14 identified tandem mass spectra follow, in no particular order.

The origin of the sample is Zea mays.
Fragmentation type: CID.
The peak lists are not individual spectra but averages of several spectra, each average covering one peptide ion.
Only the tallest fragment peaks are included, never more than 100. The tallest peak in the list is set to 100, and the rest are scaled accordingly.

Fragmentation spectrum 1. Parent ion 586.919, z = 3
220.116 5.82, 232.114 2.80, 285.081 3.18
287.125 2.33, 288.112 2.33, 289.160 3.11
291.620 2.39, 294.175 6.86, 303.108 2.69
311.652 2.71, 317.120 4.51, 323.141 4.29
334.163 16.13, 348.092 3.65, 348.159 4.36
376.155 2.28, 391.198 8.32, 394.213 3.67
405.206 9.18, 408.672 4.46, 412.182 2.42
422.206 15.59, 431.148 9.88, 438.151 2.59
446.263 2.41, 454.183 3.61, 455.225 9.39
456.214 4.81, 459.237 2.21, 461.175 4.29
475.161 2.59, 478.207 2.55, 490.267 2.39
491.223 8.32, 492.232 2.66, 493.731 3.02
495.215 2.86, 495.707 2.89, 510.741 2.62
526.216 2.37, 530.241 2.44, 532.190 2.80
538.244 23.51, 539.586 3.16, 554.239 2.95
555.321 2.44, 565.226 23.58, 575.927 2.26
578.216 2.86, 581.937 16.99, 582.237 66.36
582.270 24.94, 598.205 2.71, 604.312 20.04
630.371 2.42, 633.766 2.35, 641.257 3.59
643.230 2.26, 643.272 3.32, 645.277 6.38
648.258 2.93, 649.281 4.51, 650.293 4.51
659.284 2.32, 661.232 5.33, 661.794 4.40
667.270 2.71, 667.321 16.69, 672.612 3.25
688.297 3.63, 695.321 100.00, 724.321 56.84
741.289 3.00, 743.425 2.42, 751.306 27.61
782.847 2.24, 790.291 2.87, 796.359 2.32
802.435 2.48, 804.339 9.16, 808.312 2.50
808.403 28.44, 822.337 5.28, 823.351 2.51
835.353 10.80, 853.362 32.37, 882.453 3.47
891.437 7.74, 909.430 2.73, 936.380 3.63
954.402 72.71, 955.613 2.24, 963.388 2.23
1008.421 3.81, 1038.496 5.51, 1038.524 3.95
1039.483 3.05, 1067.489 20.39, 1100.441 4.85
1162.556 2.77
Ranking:
  GETLEEYWWC(cam)TER (90%)
Matched intensity: 11% | Cleavages seen: 7 of 12
Annotated peaks: y(5) 751.306, y(4) 565.226, y(3) 405.206, b(7)-H2O 804.339, b(7) 822.337, y(7) 1100.441, b(8) 1008.421, b(6)-H2O 641.257, b(7) M+1 823.351, b(5) 530.241, y(2)-NH3 287.125, b(3) 288.112, b(6) 659.284, y(5)²⁺ 376.155

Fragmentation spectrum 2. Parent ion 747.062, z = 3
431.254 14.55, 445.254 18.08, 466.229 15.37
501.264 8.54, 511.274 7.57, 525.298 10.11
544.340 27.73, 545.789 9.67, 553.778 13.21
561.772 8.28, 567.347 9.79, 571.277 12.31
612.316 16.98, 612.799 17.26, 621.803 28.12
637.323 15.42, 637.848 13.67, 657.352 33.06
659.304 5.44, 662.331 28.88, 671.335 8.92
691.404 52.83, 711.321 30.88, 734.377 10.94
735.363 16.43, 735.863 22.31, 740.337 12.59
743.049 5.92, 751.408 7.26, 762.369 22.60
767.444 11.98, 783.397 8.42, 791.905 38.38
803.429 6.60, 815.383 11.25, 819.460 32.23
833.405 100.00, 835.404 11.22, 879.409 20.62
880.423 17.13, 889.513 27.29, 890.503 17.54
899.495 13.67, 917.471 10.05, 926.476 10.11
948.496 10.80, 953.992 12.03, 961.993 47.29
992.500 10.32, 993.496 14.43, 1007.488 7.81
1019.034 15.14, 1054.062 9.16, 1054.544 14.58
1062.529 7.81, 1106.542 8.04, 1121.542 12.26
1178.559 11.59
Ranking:
  EAPHEVVAPPNTVQLPTAALAN (90%)
Matched intensity: 43% | Cleavages seen: 9 of 21
Annotated peaks: b(8) 833.405, b(19)²⁺ 961.993, b(15)²⁺ 791.905, y(7) 657.352, b(13)-H2O²⁺ 662.331, b(12)²⁺ 621.803, b(7) 762.369, b(14)²⁺ M+1 735.863, b(12)-H2O²⁺ 612.799, b(14)²⁺ 735.363, int PPNTVQ 637.323, b(11)²⁺ 571.277, a(7) 734.377, b(18)²⁺ 926.476, int PTAALA 525.298, b(18)-H2O²⁺ 917.471, b(13)²⁺ 671.335, b(15)-NH3²⁺ 783.397

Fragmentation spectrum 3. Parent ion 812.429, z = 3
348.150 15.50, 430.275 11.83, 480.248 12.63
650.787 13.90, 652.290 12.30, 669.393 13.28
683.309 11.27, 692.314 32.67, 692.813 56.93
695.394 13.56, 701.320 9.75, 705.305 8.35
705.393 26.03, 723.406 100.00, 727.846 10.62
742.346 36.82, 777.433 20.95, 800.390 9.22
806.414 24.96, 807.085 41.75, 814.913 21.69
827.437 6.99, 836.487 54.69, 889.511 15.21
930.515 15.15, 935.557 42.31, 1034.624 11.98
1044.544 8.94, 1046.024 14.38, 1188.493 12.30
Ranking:
  EAFVSTHDGWGLTVVLGIHATPK (90%)
Matched intensity: 53% | Cleavages seen: 7 of 22
Annotated peaks: y(7) 723.406, y(8) 836.487, y(9) 935.557, b(13)-H2O²⁺ 692.314, y(7)-H2O 705.393, precursor-H2O³⁺ 806.414, b(3) 348.150, b(20)²⁺ 1046.024, b(12)²⁺ 650.787, y(10) 1034.624, b(13)²⁺ 701.320, b(15)²⁺ 800.390, y(20)²⁺ 1044.544

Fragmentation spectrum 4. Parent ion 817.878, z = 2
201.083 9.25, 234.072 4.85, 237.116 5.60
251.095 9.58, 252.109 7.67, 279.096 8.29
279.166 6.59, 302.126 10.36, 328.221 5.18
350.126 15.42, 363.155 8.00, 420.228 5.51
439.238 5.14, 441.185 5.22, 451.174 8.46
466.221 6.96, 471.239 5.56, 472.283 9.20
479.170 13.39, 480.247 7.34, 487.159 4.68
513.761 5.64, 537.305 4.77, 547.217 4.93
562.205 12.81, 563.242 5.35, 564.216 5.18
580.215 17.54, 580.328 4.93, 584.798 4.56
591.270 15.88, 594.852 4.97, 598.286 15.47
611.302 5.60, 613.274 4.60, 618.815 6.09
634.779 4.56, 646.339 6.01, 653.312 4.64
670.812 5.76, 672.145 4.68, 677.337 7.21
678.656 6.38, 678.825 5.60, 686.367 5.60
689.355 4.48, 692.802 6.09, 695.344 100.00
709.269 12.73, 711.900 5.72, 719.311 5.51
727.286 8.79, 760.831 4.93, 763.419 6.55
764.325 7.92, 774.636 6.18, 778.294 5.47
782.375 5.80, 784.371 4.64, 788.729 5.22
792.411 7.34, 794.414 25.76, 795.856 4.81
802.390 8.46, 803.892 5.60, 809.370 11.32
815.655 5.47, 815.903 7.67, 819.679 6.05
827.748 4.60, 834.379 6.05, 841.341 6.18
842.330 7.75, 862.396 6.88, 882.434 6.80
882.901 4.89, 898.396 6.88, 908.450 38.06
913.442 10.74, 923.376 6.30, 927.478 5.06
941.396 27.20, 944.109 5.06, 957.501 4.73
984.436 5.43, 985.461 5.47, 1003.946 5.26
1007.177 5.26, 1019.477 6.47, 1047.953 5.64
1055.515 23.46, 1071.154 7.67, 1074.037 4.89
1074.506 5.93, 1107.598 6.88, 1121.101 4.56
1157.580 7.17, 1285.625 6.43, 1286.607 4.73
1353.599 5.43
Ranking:
  DYAETFNVPFEFR (99%)
Matched intensity: 44% | Cleavages seen: 8 of 12
Annotated peaks: y(5) 695.344, y(7) 908.450, y(6) 794.414, y(8) 1055.515, b(5) 580.215, y(4) 598.286, b(3) 350.126, b(4) 479.170, b(5)-H2O 562.205, b(6)-H2O 709.269, precursor-NH3²⁺ 809.370, int AET 302.126, a(2) 251.095, int AE 201.083, b(6) 727.286, a(4) 451.174, b(2) 279.096, y(5)-H2O 677.337, y(10) 1285.625, b(8)-NH3 923.376, b(7) 841.341, y(11)²⁺ 678.825, y(10) M+1 1286.607, y(10)-NH3²⁺ 634.779

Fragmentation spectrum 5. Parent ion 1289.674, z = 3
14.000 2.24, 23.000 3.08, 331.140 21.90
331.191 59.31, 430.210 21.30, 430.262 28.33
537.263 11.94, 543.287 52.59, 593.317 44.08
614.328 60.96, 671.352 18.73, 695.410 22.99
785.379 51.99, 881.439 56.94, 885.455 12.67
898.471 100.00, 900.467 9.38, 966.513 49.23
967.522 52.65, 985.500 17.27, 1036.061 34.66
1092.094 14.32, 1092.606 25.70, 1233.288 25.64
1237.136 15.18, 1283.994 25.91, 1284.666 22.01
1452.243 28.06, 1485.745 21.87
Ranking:
  GLC(cam)VIAGNISPIDVITHVPILC(cam)EESNVPYIYVPSK (90%)
Matched intensity: 78% | Cleavages seen: 13 of 34
Annotated peaks: b(9) 898.471, b(6) 614.328, y(3) 331.191, b(9)-NH3 881.439, y(8) M+1 967.522, b(5) 543.287, b(8) 785.379, y(8) 966.513, y(5) 593.317, y(4) 430.262, precursor-NH3³⁺ 1283.994, b(21)²⁺ M+1 1092.606, b(3) 331.140, b(4) 430.210, b(7) 671.352, b(10) 985.500, b(21)²⁺ 1092.094, int PYIY 537.263

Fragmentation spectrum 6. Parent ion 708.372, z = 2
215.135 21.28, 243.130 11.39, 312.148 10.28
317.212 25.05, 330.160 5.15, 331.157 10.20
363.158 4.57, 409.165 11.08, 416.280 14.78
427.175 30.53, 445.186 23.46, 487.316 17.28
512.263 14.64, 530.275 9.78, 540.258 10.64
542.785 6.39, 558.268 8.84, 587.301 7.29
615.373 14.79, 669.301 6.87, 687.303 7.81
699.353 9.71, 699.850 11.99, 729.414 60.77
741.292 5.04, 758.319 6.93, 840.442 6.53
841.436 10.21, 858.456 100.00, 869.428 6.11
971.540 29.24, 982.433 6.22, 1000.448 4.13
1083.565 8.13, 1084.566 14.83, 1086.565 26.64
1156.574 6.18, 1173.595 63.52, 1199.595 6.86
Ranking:
  EISDIENQAVGLK (99%)
Matched intensity: 85% | Cleavages seen: 9 of 12
Annotated peaks: y(8) 858.456, y(11) 1173.595, y(7) 729.414, b(4)-H2O 427.175, y(9) 971.540, y(10) 1086.565, y(3) 317.212, b(4) 445.186, a(2) 215.135, y(5) 487.316, y(6) 615.373, y(4) 416.280, precursor-NH3²⁺ 699.850, b(2) 243.130, b(5)-H2O 540.258, b(3)-H2O 312.148, y(8)-NH3 841.436, a(5) 530.275, precursor-H2O²⁺ 699.353, b(5) 558.268, b(6) 687.303, y(11)²⁺ 587.301, b(6)-H2O 669.301, y(8)-H2O 840.442, b(9)-H2O 982.433, b(3) 330.160, b(9) 1000.448

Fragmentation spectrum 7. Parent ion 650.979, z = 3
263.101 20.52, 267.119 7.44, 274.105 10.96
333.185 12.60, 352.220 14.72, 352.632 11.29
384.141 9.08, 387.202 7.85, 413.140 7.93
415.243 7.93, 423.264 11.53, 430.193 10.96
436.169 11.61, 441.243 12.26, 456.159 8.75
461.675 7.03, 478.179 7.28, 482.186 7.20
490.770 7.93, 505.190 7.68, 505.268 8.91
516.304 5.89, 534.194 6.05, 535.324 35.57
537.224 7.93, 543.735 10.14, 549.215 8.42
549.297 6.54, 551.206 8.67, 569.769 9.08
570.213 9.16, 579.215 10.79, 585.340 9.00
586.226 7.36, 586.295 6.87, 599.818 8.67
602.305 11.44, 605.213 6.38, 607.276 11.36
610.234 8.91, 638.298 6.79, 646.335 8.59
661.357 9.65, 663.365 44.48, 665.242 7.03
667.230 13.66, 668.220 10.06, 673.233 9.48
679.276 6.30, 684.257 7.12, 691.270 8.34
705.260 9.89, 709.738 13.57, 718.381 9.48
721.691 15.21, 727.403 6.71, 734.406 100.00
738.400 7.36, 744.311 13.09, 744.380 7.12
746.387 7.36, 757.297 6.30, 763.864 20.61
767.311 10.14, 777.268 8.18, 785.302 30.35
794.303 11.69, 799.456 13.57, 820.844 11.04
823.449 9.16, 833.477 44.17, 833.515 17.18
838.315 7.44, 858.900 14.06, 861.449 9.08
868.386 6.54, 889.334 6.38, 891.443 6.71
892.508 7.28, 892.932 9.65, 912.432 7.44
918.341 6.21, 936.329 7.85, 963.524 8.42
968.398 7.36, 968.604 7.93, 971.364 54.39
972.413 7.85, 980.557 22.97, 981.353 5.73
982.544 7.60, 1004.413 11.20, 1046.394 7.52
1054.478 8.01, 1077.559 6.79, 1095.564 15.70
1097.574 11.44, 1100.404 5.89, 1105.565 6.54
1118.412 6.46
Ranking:
  FSN(deam)GYNTADFVAQALGFK (95%)
Matched intensity: 40% | Cleavages seen: 10 of 17
Annotated peaks: y(7) 734.406, b(9) 971.364, y(6) 663.365, y(8) 833.477, y(5) 535.324, b(7) 785.302, y(9) 980.557, y(14)-H2O²⁺ 763.864, y(10) 1095.564, y(16)²⁺ 858.900, b(6)-NH3 667.230, y(3)-H2O 333.185, b(5) 570.213, y(6)-NH3 646.335, y(9)-NH3 963.524, y(9)²⁺ 490.770, b(8)-H2O 838.315, b(6) 684.257, y(10)-H2O 1077.559, b(10) 1118.412, a(7) 757.297, b(10)-H2O 1100.404

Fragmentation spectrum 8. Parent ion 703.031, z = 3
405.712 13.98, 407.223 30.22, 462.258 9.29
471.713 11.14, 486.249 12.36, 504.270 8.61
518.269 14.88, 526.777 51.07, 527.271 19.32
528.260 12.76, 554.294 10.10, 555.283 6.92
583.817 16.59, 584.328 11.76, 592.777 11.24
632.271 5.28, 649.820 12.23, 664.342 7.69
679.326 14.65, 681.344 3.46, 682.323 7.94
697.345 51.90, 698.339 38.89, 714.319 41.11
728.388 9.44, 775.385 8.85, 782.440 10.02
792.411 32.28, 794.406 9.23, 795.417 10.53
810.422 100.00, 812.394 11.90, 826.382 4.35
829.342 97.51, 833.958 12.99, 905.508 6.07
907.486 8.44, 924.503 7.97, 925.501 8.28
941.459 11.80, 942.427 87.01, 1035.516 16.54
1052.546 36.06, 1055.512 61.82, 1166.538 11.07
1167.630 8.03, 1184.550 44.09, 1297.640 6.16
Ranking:
  ELKDPNIIELIDC(cam)FPYK (99%)
Matched intensity: 82% | Cleavages seen: 10 of 16
Annotated peaks: b(7) 810.422, y(6) 829.342, y(7) 942.427, y(8) 1055.512, b(6) 697.345, b(9)²⁺ 526.777, y(9) 1184.550, y(5) 714.319, b(6) M+1 698.339, b(9) 1052.546, b(7)-H2O 792.411, y(3) 407.223, b(9)²⁺ M+1 527.271, b(9)-NH3 1035.516, b(9)-NH3²⁺ 518.269, b(6)-H2O 679.326, b(7)²⁺ 405.712, y(8)²⁺ 528.260, b(4) 486.249, y(9)²⁺ 592.777, y(7)²⁺ 471.713, y(9)-H2O 1166.538, y(4) 554.294, a(7) 782.440, b(8)²⁺ 462.258, y(10) 1297.640, b(8)-H2O 905.508

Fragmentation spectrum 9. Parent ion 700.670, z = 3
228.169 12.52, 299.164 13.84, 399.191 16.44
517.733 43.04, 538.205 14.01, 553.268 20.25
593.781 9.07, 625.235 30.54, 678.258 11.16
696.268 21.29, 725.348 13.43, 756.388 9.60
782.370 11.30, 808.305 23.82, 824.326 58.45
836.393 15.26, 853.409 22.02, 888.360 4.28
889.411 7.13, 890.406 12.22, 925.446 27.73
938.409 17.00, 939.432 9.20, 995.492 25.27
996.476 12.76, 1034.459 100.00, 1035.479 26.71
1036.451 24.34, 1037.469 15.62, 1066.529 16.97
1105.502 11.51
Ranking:
  GIQGSNPAGAAAAPLQASAC(cam)C(cam)K (90%)
Matched intensity: 66% | Cleavages seen: 10 of 21
Annotated peaks: y(9) 1034.459, y(7) 824.326, y(9)²⁺ 517.733, y(5) 625.235, y(9) M+1 1035.479, b(12) 995.492, b(10) 853.409, y(6) 696.268, b(13) 1066.529, b(10)-NH3 836.393, y(4) 538.205, b(3) 299.164, b(8) 725.348, y(10) 1105.502, b(9) 782.370, y(6)-H2O 678.258

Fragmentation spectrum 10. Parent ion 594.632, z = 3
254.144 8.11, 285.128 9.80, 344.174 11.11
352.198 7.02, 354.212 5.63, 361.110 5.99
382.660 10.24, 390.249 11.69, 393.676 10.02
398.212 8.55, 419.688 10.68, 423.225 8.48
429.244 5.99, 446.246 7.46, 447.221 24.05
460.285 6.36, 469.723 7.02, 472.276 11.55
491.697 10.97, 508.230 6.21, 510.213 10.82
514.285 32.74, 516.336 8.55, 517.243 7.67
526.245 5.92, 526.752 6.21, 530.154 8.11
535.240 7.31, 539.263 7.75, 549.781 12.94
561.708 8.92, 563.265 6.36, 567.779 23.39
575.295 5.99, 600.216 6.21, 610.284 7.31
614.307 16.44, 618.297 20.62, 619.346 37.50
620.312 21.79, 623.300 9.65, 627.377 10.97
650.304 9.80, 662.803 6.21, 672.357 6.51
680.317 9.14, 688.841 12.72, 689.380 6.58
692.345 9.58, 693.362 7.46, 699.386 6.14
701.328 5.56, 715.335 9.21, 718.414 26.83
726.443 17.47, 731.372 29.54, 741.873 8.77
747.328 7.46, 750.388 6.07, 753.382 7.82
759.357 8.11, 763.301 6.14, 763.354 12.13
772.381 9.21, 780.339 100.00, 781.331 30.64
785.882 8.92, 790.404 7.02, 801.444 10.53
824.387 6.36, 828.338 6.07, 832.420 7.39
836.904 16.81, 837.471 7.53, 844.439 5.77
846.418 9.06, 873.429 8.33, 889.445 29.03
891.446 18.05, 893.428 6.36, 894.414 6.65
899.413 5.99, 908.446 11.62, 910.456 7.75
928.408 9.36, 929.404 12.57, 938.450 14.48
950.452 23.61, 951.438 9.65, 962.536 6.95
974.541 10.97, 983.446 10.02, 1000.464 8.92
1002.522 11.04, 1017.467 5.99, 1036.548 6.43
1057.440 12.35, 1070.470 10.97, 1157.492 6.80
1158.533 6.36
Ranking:
  FHIYGITGIC(cam)C(cam)ATLR (99%)
Matched intensity: 33% | Cleavages seen: 9 of 14
Annotated peaks: y(6) 780.339, y(6) M+1 781.331, b(6) 731.372, b(8) 889.445, y(7)²⁺ 447.221, y(8) 950.452, y(5) 620.312, b(5) 618.297, precursor²⁺ 891.446, b(9) 1002.522, a(9) 974.541, b(2) 285.128, b(3) 398.212, y(9)-H2O²⁺ 517.243, b(7) 832.420, y(4) 460.285, y(7) 893.428, y(9)²⁺ M+1 526.752, y(6)-NH3 763.301, y(9)²⁺ 526.245

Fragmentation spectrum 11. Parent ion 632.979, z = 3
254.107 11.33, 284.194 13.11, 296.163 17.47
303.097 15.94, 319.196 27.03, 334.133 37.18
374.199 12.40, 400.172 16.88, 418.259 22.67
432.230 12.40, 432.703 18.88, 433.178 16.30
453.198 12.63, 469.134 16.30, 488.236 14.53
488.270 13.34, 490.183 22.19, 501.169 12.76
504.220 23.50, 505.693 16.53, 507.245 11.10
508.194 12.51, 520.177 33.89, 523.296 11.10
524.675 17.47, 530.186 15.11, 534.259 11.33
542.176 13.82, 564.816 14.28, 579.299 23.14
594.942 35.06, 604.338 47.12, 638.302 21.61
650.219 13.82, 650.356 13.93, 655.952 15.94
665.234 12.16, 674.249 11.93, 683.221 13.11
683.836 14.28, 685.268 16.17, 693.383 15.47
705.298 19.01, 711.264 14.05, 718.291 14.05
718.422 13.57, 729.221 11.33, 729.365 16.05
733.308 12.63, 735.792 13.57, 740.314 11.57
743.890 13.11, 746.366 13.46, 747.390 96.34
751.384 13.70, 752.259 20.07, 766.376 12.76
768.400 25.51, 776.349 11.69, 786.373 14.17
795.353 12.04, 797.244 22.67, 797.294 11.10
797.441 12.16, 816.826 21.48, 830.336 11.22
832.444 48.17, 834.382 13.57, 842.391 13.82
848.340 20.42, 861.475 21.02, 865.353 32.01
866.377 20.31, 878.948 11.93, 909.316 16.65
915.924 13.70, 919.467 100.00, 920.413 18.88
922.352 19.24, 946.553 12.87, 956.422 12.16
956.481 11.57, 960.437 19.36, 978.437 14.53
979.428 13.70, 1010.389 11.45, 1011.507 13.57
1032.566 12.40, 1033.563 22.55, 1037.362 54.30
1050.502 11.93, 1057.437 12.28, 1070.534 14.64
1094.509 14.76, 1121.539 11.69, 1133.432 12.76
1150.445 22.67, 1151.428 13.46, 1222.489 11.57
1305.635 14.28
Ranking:
  FADLSSDEISDLWVTAK (99%)
Matched intensity: 21% | Cleavages seen: 8 of 16
Annotated peaks: y(8) 919.467, y(7) 832.444, y(5) 604.338, b(3) 334.133, b(8) 865.353, y(3) 319.196, y(4) 418.259, b(9)-H2O 960.437, b(9) 978.437, b(7)-H2O 718.291, b(9) M+1 979.428, y(9) 1032.566, b(5) 534.259

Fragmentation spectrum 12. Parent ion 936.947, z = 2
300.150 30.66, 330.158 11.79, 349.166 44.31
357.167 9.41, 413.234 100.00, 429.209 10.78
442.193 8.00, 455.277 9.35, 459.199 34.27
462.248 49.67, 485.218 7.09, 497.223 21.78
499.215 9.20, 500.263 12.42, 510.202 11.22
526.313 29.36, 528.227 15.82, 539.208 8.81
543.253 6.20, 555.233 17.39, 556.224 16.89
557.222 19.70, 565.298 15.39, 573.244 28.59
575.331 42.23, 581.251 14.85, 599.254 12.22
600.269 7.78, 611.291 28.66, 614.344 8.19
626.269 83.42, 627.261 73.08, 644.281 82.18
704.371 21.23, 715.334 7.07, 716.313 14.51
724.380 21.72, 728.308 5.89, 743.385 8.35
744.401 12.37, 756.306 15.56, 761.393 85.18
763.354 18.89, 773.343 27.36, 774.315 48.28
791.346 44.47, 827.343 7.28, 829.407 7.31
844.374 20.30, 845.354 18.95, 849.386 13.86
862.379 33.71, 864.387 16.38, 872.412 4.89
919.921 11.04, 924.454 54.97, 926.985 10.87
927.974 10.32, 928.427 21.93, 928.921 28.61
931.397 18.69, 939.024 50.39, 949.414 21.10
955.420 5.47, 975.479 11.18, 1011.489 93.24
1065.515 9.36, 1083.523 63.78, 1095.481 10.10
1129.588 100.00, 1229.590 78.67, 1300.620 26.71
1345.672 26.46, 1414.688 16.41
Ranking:
  ESLENAFASYGEILDSK (99%)
Matched intensity: 65% | Cleavages seen: 13 of 16 | Source protein: Glycine-rich RNA-binding, abscisic acid-inducible protein (RAB15, P10979) | Residues: 22-38
Annotated peaks: int GEIL 413.234, y(9) 1011.489, y(7) 761.393, b(6)-H2O 626.269, b(6) 644.281, y(11) 1229.590, b(6)-NH3 627.261, y(8) 924.454, y(4) 462.248, b(7)-NH3 774.315, b(7) 791.346, y(3) 349.166, y(5) 575.331, b(4) 459.199, b(8) 862.379, int GEI 300.150, precursor-NH3²⁺ M+1 928.921, b(5) 573.244, b(7)-H2O 773.343, y(12) 1300.620, precursor-NH3²⁺ 928.427, y(6) 704.371, b(9) 949.414, b(8)-H2O 844.374, b(8)-NH3 845.354, y(14)-H2O²⁺ 763.354, b(9)-H2O 931.397, b(5)-H2O 555.233, b(5)-NH3 556.224, b(3) 330.158, int LEN 357.167, y(7)-H2O 743.385, y(16)²⁺ 872.412

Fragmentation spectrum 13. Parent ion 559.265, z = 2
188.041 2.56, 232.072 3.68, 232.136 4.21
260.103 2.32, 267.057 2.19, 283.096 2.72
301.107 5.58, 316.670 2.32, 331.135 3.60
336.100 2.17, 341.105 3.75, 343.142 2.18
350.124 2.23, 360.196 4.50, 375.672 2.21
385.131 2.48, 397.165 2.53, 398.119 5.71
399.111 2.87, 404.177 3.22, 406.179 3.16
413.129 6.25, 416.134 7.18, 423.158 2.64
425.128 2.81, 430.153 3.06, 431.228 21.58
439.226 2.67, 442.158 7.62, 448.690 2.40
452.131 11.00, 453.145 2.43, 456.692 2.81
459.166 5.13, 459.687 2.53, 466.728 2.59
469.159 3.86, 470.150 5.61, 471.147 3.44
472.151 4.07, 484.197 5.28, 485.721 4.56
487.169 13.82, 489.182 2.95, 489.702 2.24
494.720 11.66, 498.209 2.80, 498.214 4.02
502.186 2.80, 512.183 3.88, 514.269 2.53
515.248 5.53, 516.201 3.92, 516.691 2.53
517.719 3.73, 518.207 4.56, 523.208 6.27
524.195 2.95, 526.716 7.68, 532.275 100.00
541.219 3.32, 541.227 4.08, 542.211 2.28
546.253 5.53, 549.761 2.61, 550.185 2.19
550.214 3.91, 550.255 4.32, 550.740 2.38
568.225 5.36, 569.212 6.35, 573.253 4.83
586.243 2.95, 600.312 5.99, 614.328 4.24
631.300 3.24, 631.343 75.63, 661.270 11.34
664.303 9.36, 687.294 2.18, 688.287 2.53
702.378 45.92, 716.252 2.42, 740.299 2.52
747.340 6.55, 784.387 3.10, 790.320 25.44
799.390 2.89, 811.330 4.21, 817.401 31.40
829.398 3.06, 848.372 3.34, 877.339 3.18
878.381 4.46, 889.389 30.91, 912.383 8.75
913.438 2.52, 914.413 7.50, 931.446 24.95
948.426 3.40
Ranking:
  GENDAVTAQGR (99%)
Matched intensity: 55% | Cleavages seen: 8 of 10
Annotated peaks: y(5) 532.275, y(6) 631.343, y(7) 702.378, y(8) 817.401, y(9) 931.446, y(4) 431.228, b(5) 487.169, y(9)-NH3 914.413, b(4) 416.134, b(6)-NH3 569.212, b(4)-H2O 398.119, b(5)-NH3 470.150, b(3) 301.107, y(5)-NH3 515.248, b(6)-H2O 568.225, y(3) 360.196, precursor-H2O²⁺ 550.255, y(2) 232.136, b(5)-H2O 469.159, b(5)-NH3 M+1 471.147, int ENDA 430.153, b(6) 586.243, y(8)-H2O 799.390, b(4)-NH3 399.111, b(3)-H2O 283.096, y(5)-H2O 514.269, b(8)-H2O 740.299, y(9)-H2O 913.438, precursor-NH3²⁺ 550.740, b(7) 687.294

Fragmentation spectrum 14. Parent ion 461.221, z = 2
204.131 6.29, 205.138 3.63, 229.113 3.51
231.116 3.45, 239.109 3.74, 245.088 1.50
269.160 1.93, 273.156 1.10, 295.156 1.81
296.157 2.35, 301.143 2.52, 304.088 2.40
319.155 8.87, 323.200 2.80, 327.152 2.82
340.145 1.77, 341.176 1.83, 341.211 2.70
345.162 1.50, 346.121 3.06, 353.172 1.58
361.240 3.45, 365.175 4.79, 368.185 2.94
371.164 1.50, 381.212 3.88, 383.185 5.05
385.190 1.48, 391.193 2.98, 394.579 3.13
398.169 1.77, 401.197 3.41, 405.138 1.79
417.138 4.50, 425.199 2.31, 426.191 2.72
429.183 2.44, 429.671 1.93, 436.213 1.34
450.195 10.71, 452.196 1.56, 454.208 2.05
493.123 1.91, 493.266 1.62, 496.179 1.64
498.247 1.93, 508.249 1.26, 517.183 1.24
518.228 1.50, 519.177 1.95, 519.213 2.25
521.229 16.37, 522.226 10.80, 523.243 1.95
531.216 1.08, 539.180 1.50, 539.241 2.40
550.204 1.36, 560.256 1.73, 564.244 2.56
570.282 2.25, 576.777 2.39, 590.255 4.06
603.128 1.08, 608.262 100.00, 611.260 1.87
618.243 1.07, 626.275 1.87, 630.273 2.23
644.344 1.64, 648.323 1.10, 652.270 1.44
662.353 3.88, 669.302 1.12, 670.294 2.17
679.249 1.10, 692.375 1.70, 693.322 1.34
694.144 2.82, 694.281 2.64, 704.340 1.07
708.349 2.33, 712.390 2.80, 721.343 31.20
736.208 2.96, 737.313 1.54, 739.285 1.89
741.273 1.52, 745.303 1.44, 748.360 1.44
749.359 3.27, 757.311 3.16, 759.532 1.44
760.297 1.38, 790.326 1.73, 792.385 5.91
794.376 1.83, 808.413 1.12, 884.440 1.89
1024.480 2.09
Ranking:
  EAISAMDGK (99%)
Matched intensity: 55% | Cleavages seen: 7 of 8
Annotated peaks: y(6) 608.262, y(7) 721.343, y(5) 521.229, y(5) M+1 522.226, y(4) 450.195, y(3) 319.155, y(2) 204.131, y(8) 792.385, b(4)-H2O 383.185, y(6)-H2O 590.255, b(4) 401.197, b(8)-H2O 757.311, y(3)-H2O 301.143, int MDG 304.088, b(3)-H2O 296.157, int SAMD 405.138